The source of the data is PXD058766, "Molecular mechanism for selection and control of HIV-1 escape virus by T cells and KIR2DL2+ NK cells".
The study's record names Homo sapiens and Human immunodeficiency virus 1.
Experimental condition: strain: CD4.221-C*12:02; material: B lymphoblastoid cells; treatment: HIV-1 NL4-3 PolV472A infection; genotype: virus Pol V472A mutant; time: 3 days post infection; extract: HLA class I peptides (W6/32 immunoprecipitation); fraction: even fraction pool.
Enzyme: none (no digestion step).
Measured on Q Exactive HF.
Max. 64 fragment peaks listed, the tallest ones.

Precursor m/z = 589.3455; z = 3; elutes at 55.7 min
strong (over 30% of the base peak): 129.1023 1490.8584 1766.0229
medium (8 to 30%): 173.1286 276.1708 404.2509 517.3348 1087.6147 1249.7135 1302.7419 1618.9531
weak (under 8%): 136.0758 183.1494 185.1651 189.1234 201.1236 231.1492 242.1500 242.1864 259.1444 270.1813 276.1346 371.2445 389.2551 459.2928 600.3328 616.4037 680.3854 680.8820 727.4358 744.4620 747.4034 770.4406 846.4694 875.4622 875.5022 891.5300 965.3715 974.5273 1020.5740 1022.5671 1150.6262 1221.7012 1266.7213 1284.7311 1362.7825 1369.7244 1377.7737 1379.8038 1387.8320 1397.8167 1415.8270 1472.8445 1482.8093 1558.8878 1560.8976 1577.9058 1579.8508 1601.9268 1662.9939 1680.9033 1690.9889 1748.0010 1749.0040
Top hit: FKLQTKEFQVLKSLG
Confidence in the match: 0.99
Other candidates: -
Modifications: none
Formula: C83H136N20O22
Theoretical neutral mass: 1765.0138 Da
Share of listed intensity explained: 43%
Bonds covered: 11 of 14
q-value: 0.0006
Protein: Beta-galactoside alpha-2,6-sialyltransferase 1 (ST6GAL1, P15907)
Protein positions: 38-52
Organism: Homo sapiens
Precursor neutral mass: 1765.015 Da
Fragment ions: internal-SL-CO = 173.13, y2 = 189.12, internal-SL = 201.12, internal-LQ = 242.15, internal-KL = 242.19, b2-NH3 = 259.14, internal-FQ = 276.13, b2 = 276.17, b3-H2O = 371.24, b3 = 389.26, y4 = 404.25, y5 = 517.33, y6 = 616.40, y12-H2O²⁺ = 680.39, y12-NH3²⁺ = 680.88, y7-NH3 = 727.44, y7 = 744.46, b7 = 875.50, y8 = 891.53, y9 = 1020.57, b8 = 1022.57, b9 = 1150.63, b11 = 1362.78, y12 = 1377.77, b13 = 1577.91, y14-NH3 = 1601.93, y14 = 1618.95, a14 = 1662.99, b14 = 1690.99, prec = 1766.02